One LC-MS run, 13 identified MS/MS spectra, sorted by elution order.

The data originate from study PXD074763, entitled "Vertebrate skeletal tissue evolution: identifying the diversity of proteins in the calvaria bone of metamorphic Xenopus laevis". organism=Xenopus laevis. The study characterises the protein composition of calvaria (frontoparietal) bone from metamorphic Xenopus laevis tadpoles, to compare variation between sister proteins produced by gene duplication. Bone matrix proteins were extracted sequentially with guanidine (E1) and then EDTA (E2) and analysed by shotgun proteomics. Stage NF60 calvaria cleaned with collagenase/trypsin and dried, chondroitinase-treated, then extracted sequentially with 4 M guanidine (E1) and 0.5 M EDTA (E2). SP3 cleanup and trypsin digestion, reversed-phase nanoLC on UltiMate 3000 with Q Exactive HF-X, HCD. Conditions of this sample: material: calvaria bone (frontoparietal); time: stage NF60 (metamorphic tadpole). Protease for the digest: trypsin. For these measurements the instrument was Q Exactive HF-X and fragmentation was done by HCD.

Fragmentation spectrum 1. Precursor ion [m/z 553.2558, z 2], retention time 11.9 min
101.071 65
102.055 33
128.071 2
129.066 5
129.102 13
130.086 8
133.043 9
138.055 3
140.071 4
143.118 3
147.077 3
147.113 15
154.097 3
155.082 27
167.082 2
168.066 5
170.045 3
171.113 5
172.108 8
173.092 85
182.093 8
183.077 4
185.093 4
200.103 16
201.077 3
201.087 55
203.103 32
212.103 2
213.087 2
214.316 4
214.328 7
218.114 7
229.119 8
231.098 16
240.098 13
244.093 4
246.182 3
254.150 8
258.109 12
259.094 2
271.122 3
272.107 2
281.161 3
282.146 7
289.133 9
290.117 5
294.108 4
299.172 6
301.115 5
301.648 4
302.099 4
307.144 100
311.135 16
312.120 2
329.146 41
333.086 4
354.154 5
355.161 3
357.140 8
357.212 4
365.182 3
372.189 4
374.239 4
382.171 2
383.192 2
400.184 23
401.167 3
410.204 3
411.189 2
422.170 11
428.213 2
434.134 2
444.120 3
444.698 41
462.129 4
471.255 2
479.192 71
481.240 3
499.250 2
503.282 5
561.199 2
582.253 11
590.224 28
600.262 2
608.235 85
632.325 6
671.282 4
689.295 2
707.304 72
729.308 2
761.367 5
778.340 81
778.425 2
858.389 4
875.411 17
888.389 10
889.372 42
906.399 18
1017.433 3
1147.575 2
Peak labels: 101.071 immonium Q | 102.055 immonium E | 129.102 y1-18 | 130.086 y1-17 | 147.113 y1 | 203.103 a2 | 213.087 b2-18 | 231.098 b2 | 246.182 y2 | 357.212 y3-17 | 374.239 y3 | 503.282 y4 | 632.325 y5 | 761.367 y6 | 858.389 y7-17 | 875.411 y7
Peptide call: TENEEEQVK
Certainty: 0.90
Chemical formula: C44H72N12O21; Monoisotopic mass: 1104.4935 Da; Share of listed intensity explained: 17%; Backbone bonds with an ion: 7 of 8; Precursor neutral mass: 1104.497 Da
Probable co-eluting peptide: AEQAVEGDC(cam)K, 2+, precursor 553.74. Ions: 201.087 b2 | 307.144 y2 | 329.146 b3 | 400.184 b4 | 422.170 y3 | 479.192 y4 | 499.250 b5 | 608.235 y5 | 707.304 y6 | 778.340 y7 | 906.399 y8

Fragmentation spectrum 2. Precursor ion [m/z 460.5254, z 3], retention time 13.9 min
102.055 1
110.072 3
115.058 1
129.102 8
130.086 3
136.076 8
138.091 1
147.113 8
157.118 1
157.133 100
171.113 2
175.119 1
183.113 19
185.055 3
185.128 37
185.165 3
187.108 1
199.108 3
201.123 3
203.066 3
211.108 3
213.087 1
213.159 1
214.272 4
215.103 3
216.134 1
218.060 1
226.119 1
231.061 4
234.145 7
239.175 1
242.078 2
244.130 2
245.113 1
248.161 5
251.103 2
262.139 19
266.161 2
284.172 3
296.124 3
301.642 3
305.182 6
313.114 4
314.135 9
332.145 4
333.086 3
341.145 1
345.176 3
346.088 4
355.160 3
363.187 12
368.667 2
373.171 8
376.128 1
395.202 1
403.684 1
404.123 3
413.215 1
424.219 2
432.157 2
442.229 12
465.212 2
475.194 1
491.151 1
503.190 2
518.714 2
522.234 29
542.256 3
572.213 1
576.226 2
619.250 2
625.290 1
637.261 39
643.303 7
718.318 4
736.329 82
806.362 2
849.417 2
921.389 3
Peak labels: 102.055 a1 | 110.072 immonium H | 129.102 y1-18 | 130.086 y1-17 | 136.076 immonium Y | 147.113 y1 | 201.123 a2 | 211.108 b2-18 | 266.161 y2-18 | 284.172 y2 | 395.202 y3-18 | 403.684 y6^2+ | 413.215 y3 | 518.714 y8^2+ | 542.256 y4 | 576.226 y9^2+ | 625.290 y5-18 | 643.303 y5 | 806.362 y6 | 921.389 y7
Peptide call: EVDDDYTEEHK
Certainty: 0.90
Chemical formula: C57H82N14O26; Monoisotopic mass: 1378.5525 Da; Share of listed intensity explained: 12%; Backbone bonds with an ion: 9 of 10; Precursor neutral mass: 1378.554 Da

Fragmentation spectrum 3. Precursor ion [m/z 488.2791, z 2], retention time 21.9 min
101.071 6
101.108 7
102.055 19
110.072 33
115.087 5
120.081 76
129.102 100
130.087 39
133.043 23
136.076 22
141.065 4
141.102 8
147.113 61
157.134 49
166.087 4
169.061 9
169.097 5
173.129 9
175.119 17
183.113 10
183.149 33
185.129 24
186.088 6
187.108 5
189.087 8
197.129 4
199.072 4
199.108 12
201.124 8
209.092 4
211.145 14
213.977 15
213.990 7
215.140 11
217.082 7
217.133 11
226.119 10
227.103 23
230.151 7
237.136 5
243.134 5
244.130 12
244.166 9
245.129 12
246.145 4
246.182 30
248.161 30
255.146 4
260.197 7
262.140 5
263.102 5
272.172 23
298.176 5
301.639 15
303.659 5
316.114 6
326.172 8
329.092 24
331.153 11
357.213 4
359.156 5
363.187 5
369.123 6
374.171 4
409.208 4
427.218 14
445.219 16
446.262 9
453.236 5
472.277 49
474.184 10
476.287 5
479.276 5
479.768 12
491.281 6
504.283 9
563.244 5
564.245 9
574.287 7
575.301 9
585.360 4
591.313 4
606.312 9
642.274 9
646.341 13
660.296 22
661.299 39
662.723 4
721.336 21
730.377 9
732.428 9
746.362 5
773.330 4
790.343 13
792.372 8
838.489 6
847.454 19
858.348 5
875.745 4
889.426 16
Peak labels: 101.108 a1 | 102.055 immonium E | 120.081 immonium F | 129.102 y1-18 | 130.087 y1-17 | 147.113 y1 | 226.119 b2-18 | 227.103 b2-17 | 244.130 b2 | 246.182 y2 | 326.172 internal-PEV | 357.213 y3-18 | 374.171 b3-17 | 472.277 y4 | 476.287 a4 | 479.276 precursor-18^2+ | 479.768 precursor-17^2+ | 504.283 b4 | 585.360 y5 | 730.377 b6 | 732.428 y6 | 847.454 y7
Peptide call: KDFIPEVK
Certainty: 0.99
Chemical formula: C46H74N10O13; Monoisotopic mass: 974.5437 Da; Share of listed intensity explained: 38%; Backbone bonds with an ion: 6 of 7; Protein match: Prothrombin (f2.S, Q6DFJ5); Protein's organism: Xenopus laevis; Precursor neutral mass: 974.544 Da

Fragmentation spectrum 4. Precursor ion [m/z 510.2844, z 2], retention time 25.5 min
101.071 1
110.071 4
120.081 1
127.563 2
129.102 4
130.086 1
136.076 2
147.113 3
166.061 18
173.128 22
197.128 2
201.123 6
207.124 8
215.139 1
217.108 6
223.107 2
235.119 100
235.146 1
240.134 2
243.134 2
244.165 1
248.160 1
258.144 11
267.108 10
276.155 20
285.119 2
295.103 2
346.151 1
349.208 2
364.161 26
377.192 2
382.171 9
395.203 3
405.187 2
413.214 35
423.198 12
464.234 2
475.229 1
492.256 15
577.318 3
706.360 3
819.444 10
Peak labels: 129.102 y1-18 | 130.086 y1-17 | 147.113 y1 | 173.128 a2 | 201.123 b2 | 248.160 y2 | 349.208 y3 | 464.234 y4 | 577.318 y5 | 706.360 y6 | 819.444 y7
Peptide call: TVLELDTTK
Certainty: 0.90
Chemical formula: C44H78N10O17; Monoisotopic mass: 1018.5546 Da; Share of listed intensity explained: 16%; Backbone bonds with an ion: 7 of 8; Precursor neutral mass: 1018.554 Da

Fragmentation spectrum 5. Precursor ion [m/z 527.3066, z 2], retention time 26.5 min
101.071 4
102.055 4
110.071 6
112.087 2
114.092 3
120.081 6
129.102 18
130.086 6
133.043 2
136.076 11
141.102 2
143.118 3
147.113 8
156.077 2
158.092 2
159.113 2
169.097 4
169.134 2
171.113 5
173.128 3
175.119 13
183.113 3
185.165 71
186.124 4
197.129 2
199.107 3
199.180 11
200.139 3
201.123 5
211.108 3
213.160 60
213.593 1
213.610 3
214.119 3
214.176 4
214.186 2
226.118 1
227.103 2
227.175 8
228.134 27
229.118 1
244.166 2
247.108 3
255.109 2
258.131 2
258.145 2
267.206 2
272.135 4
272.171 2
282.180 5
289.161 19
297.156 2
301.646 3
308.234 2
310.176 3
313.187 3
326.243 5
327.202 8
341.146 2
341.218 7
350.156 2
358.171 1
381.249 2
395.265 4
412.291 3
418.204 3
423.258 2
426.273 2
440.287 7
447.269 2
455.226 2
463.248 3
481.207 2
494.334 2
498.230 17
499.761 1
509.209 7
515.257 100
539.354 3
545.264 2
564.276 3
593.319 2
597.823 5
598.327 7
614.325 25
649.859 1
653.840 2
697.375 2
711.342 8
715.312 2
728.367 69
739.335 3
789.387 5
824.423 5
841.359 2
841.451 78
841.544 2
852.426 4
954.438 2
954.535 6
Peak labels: 102.055 immonium E | 112.087 immonium R-17 | 158.092 y1-17 | 169.134 internal-VP-28 | 175.119 y1 | 185.165 a2 | 186.124 internal-NV-28 | 197.129 internal-VP | 199.107 internal-PE-28 | 199.180 internal-LL-28 | 200.139 internal-LN-28 | 213.160 b2 | 214.119 internal-NV | 227.103 internal-PE | 227.175 internal-LL | 228.134 internal-LN | 258.131 y4^2+ | 272.135 y2-17 | 289.161 y2 | 308.234 b3-18 | 326.243 b3 | 327.202 internal-LNV | 341.146 internal-PEN | 341.218 internal-LLN | 412.291 a4 | 418.204 y3 | 423.258 b4-17 | 440.287 b4 | 498.230 y4-17 | 515.257 y4 | 539.354 b5 | 614.325 y5 | 711.342 y6-17 | 728.367 y6 | 824.423 y7-17 | 841.451 y7 | 954.535 y8
Peptide call: VLLNVPENR
Certainty: 0.99
Chemical formula: C46H80N14O14; Monoisotopic mass: 1052.5978 Da; Share of listed intensity explained: 74%; Backbone bonds with an ion: 8 of 8; Precursor neutral mass: 1052.599 Da

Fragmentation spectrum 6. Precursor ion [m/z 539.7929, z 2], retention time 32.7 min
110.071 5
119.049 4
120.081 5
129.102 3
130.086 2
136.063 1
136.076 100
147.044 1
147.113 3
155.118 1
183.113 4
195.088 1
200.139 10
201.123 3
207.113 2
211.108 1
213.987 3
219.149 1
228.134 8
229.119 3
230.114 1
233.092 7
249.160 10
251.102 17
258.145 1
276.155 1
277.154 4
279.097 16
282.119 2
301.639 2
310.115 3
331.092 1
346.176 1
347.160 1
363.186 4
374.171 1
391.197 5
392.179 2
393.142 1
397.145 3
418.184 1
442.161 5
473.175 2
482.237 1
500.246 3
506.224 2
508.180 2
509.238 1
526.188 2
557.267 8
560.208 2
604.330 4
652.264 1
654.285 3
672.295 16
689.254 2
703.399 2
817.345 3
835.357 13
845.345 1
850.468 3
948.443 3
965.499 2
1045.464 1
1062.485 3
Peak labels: 120.081 immonium F | 129.102 y1-18 | 130.086 y1-17 | 147.113 y1 | 201.123 a2 | 211.108 b2-18 | 229.119 b2 | 258.145 y2-18 | 276.155 y2 | 604.330 y5 | 703.399 y6 | 850.468 y7 | 965.499 y8
Peptide call: LDFVTQVEK
Certainty: 0.90
Chemical formula: C49H79N11O16; Monoisotopic mass: 1077.5706 Da; Share of listed intensity explained: 10%; Backbone bonds with an ion: 6 of 8; Protein match: MGC82984 protein (serpinf1.L, Q6GN71); Protein's organism: Xenopus laevis; Precursor neutral mass: 1077.571 Da

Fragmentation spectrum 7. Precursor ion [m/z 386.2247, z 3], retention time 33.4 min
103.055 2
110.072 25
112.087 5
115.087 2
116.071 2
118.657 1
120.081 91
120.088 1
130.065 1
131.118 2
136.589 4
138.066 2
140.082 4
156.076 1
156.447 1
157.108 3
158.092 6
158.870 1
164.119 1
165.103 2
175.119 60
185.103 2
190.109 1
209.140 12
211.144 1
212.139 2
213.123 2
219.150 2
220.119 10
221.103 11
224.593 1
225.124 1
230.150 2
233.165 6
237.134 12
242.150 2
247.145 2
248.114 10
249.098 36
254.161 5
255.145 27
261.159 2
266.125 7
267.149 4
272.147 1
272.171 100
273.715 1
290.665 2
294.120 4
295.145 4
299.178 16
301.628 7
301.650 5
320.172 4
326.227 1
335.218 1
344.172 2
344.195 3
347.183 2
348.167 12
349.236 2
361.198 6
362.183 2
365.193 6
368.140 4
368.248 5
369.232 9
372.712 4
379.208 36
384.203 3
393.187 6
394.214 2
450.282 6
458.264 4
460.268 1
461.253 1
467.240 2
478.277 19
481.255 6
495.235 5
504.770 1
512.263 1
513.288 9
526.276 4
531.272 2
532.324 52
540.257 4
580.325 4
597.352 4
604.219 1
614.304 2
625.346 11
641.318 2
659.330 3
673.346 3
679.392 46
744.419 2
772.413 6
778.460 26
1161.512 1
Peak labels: 110.072 immonium H | 112.087 immonium R-17 | 120.081 immonium F | 136.589 y2^2+ | 157.108 y1-18 | 158.092 y1-17 | 175.119 y1 | 190.109 b3^2+ | 209.140 internal-HV-28 | 211.144 internal-IP | 219.150 internal-VF-28 | 225.124 b2-17 | 233.165 internal-FI-28 | 237.134 internal-HV | 242.150 b2 | 247.145 internal-VF | 254.161 y2-18 | 255.145 y2-17 | 261.159 internal-FI | 266.125 internal-QH | 267.149 internal-FF-28 | 272.171 y2 | 295.145 internal-FF | 361.198 b3-18 | 362.183 b3-17 | 365.193 internal-QHV | 379.208 b3 | 384.203 internal-HVF | 394.214 internal-VFF | 450.282 a4 | 458.264 y7^2+ | 460.268 b4-18 | 461.253 b4-17 | 478.277 b4 | 512.263 internal-QHVF | 531.272 internal-HVFF | 532.324 y4 | 597.352 a5 | 625.346 b5 | 679.392 y5 | 744.419 a6 | 772.413 b6 | 778.460 y6
Peptide call: LQHVFFIPR
Certainty: 0.99
Chemical formula: C57H85N15O11; Monoisotopic mass: 1155.6553 Da; Share of listed intensity explained: 72%; Backbone bonds with an ion: 7 of 8; Precursor neutral mass: 1155.652 Da

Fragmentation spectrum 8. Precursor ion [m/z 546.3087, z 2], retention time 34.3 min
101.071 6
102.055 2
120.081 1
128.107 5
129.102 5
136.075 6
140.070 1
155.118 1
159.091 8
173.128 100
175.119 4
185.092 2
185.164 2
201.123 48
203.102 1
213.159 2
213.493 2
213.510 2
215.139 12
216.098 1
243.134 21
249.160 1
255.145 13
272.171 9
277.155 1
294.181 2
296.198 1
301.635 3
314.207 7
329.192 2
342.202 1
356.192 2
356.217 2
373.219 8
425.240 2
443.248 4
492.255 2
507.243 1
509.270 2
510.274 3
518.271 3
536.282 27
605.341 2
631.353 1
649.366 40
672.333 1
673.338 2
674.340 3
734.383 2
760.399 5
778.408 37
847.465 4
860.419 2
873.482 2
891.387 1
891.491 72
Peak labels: 102.055 immonium E | 136.075 immonium Y | 173.128 a2 | 175.119 y1 | 185.164 internal-VL-28 | 201.123 b2 | 213.159 internal-VL | 215.139 internal-LE-28 | 243.134 internal-LE | 249.160 internal-IY-28 | 255.145 y2-17 | 272.171 y2 | 277.155 internal-IY | 296.198 b3-18 | 314.207 b3 | 342.202 internal-VLE | 356.192 y3-17 | 356.217 internal-LEI | 373.219 y3 | 425.240 b4-18 | 443.248 b4 | 507.243 internal-EIYT | 518.271 y4-18 | 536.282 y4 | 631.353 y5-18 | 649.366 y5 | 760.399 y6-18 | 778.408 y6 | 873.482 y7-18 | 891.491 y7
Peptide call: TVLEIYTPR
Certainty: 0.99
Chemical formula: C50H82N12O15; Monoisotopic mass: 1090.6023 Da; Share of listed intensity explained: 87%; Backbone bonds with an ion: 7 of 8; Precursor neutral mass: 1090.603 Da

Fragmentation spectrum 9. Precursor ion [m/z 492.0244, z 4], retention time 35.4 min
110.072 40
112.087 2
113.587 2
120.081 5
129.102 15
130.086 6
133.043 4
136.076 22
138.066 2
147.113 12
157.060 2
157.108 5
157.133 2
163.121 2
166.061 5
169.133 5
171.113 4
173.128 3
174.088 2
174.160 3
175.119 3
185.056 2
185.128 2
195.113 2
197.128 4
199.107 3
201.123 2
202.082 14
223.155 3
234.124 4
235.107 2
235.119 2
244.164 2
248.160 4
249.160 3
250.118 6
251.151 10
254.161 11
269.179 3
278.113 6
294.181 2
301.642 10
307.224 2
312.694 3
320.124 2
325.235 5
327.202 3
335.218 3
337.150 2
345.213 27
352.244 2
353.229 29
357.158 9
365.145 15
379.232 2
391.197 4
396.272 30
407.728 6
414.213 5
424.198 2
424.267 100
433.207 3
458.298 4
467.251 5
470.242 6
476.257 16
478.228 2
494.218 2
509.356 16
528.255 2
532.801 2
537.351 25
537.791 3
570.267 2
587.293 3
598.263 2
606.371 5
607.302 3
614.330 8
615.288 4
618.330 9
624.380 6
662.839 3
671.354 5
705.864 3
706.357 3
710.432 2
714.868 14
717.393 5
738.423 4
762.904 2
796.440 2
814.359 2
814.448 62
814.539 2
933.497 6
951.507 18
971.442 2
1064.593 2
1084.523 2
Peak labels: 110.072 immonium H | 112.087 immonium R-17 | 129.102 y1-18 | 130.086 y1-17 | 133.043 immonium C(cam) | 136.076 immonium Y | 147.113 y1 | 157.133 internal-AL-28 | 169.133 internal-PV-28 | 171.113 internal-VA | 173.128 internal-LS-28 | 174.088 internal-SN-28 | 185.128 internal-AL | 197.128 internal-PV | 199.107 internal-PT | 201.123 internal-LS | 202.082 internal-SN | 223.155 internal-IH-28 | 235.119 internal-HP | 248.160 y2 | 250.118 internal-NY-28 | 251.151 internal-IH | 254.161 b2 | 269.179 b5^2+ | 278.113 internal-NY | 312.694 b6^2+ | 325.235 a3 | 327.202 y3-18 | 335.218 b3-18 | 345.213 y3 | 353.229 b3 | 357.158 internal-PVC(cam) | 365.145 internal-SNY | 391.197 internal-NYI | 396.272 a4 | 407.728 y7^2+ | 414.213 internal-YIH | 424.267 b4 | 458.298 y4 | 467.251 y8-18^2+ | 470.242 internal-PVC(cam)L | 476.257 y8^2+ | 478.228 internal-LSNY | 494.218 internal-HPVC(cam) | 509.356 a5 | 528.255 internal-NYIH | 532.801 y9^2+ | 537.351 b5 | 606.371 b6-18 | 614.330 y10^2+ | 618.330 y5 | 624.380 b6 | 662.839 y11-17^2+ | 671.354 y11^2+ | 705.864 y12-18^2+ | 706.357 y12-17^2+ | 710.432 a7 | 714.868 y12^2+ | 717.393 y6 | 738.423 b7 | 762.904 y13-17^2+ | 796.440 y7-18 | 814.448 y7 | 933.497 y8-18 | 951.507 y8 | 1064.593 y9
Peptide call: RPVALSNYIHPVC(cam)LPTK
Certainty: 0.99
Chemical formula: C89H145N25O23S; Monoisotopic mass: 1964.0666 Da; Share of listed intensity explained: 88%; Backbone bonds with an ion: 15 of 16; Precursor neutral mass: 1964.068 Da

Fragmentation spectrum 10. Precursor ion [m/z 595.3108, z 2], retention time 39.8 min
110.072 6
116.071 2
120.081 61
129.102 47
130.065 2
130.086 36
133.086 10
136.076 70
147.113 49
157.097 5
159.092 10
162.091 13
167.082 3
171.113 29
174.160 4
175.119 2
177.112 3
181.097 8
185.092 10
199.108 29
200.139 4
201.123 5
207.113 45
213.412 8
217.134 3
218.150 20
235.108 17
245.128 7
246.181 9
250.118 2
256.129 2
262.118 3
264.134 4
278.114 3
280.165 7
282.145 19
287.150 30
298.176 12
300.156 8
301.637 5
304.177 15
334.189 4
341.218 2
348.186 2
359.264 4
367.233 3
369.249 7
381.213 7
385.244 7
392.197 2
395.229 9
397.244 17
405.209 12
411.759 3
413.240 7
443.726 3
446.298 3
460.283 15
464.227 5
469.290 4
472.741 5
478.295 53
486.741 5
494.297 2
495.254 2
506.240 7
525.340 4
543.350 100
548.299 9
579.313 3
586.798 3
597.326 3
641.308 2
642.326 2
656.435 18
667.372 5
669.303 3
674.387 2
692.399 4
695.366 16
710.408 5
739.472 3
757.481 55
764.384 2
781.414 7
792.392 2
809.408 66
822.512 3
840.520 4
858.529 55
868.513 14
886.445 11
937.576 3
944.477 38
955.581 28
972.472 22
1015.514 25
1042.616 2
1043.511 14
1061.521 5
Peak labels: 120.081 immonium F | 129.102 y1-18 | 130.086 y1-17 | 136.076 immonium Y | 147.113 y1 | 200.139 y2-18 | 201.123 y2-17 | 218.150 y2 | 287.150 b2-17 | 304.177 b2 | 348.186 b5^2+ | 381.213 y3 | 392.197 internal-PFF | 405.209 b6^2+ | 443.726 y7^2+ | 486.741 b7^2+ | 495.254 y4 | 506.240 internal-PFFN | 548.299 b4 | 586.798 precursor-17^2+ | 642.326 y5 | 667.372 a5 | 669.303 internal-PFFNY | 695.366 b5 | 781.414 a6 | 809.408 b6 | 886.445 y7 | 944.477 a7 | 972.472 b7 | 1015.514 a8 | 1043.511 b8
Peptide call: FRPFFNYAK
Certainty: 0.99
Chemical formula: C60H80N14O12; Monoisotopic mass: 1188.6080 Da; Share of listed intensity explained: 44%; Backbone bonds with an ion: 6 of 8; Precursor neutral mass: 1188.607 Da
Probable co-eluting peptide: FSPTTIPSLVK, 2+, precursor 595.35. Ions: 235.108 b2 | 246.181 y2 | 359.264 y3 | 446.298 y4 | 543.350 y5 | 656.435 y6 | 757.481 y7 | 858.529 y8 | 955.581 y9 | 1042.616 y10

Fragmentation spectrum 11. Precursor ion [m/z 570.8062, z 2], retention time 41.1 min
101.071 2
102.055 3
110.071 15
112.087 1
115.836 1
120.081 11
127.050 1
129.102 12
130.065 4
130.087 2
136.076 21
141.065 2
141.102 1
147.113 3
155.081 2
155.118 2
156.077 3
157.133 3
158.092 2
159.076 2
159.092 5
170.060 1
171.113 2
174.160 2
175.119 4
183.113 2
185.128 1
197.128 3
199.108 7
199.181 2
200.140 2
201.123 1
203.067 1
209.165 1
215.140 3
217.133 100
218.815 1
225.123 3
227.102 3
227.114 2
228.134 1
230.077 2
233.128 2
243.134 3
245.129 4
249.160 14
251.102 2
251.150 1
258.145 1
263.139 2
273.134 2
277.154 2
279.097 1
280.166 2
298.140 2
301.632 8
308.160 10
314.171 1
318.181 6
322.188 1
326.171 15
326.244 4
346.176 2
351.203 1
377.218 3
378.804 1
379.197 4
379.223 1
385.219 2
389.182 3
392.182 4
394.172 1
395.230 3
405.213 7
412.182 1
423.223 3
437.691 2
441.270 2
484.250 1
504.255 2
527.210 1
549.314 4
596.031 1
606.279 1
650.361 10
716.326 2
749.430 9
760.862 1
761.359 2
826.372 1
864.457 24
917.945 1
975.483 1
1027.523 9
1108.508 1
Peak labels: 112.087 immonium R-17 | 120.081 immonium F | 136.076 immonium Y | 158.092 y1-17 | 175.119 y1 | 249.160 a2 | 277.154 b2 | 385.219 y3-17 | 392.182 b3 | 549.314 y4 | 650.361 y5 | 749.430 y6 | 864.457 y7 | 1027.523 y8
Peptide call: IYDVTFNIR
Certainty: 0.99
Chemical formula: C53H81N13O15; Monoisotopic mass: 1139.5975 Da; Share of listed intensity explained: 27%; Backbone bonds with an ion: 6 of 8; Protein match: Kininogen 1 L homeolog precursor (kng1.L, Q5XKA7); Protein's organism: Xenopus laevis; Precursor neutral mass: 1139.598 Da

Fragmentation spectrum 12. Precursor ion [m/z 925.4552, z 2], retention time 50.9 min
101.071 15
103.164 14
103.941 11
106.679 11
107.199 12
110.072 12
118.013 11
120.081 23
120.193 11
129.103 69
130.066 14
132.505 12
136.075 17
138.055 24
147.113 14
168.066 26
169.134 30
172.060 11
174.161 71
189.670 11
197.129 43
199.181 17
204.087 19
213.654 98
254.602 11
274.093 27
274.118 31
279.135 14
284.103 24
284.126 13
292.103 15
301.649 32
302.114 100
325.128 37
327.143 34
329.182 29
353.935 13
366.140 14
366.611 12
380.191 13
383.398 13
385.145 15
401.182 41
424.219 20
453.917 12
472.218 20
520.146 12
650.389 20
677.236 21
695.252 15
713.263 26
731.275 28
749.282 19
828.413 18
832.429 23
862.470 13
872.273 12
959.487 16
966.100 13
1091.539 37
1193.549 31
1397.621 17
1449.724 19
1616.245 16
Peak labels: 129.103 y1-18 | 136.075 immonium Y | 147.113 y1 | 274.118 a2 | 284.103 b2-18 | 302.114 b2 | 401.182 b3 | 424.219 y3 | 472.218 b4 | 650.389 y5 | 862.470 y7 | 959.487 y8-17 | 1091.539 y9 | 1449.724 y13
Peptide call: DWVASTVDNPDLINYK
Certainty: 0.99
Chemical formula: C83H124N20O28; Monoisotopic mass: 1848.8894 Da; Share of listed intensity explained: 30%; Backbone bonds with an ion: 8 of 15; Protein match: Complement C6, gene 1 L homeolog precursor (c6.L, Q6IR82); Protein's organism: Xenopus laevis; Precursor neutral mass: 1848.896 Da

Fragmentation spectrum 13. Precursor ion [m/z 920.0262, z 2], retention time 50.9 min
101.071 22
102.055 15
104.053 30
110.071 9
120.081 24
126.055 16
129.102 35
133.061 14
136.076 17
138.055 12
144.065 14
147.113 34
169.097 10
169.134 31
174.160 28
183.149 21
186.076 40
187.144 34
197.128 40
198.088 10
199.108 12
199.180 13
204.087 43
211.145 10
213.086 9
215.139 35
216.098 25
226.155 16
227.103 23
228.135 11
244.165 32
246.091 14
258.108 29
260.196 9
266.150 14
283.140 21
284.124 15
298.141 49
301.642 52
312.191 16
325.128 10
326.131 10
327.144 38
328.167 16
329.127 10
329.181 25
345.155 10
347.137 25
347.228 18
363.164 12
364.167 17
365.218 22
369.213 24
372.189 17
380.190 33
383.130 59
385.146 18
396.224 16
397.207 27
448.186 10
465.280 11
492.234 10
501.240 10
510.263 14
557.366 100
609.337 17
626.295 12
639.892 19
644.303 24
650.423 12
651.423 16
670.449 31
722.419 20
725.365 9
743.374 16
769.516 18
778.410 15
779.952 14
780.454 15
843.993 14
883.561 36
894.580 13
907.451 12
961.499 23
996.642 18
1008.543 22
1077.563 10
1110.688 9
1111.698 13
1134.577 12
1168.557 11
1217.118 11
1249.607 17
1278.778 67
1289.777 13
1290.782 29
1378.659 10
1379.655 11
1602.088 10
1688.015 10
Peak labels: 104.053 immonium M | 129.102 y1-18 | 147.113 y1 | 187.144 a2 | 197.128 b2-18 | 215.139 b2 | 283.140 internal-PAN | 312.191 internal-PIT | 328.167 b3-18 | 329.127 internal-TMN-18 | 347.137 internal-TMN | 347.228 y3 | 396.224 internal-PANI | 448.186 internal-TMNT | 510.263 internal-PANIN | 557.366 y5 | 609.337 internal-PANINV | 639.892 y12^2+ | 670.449 y6 | 769.516 y7 | 883.561 y8 | 996.642 y9 | 1110.688 y10 | 1111.698 y10 M+1 | 1278.778 y12
Peptide call: LTMNTPANINVLPITVK
Certainty: 0.99
Chemical formula: C82H143N21O24S; Monoisotopic mass: 1838.0336 Da; Share of listed intensity explained: 33%; Backbone bonds with an ion: 10 of 16; Protein match: Complement C3 (c3.L, A0A1L8H349); Protein's organism: Xenopus laevis; Precursor neutral mass: 1838.038 Da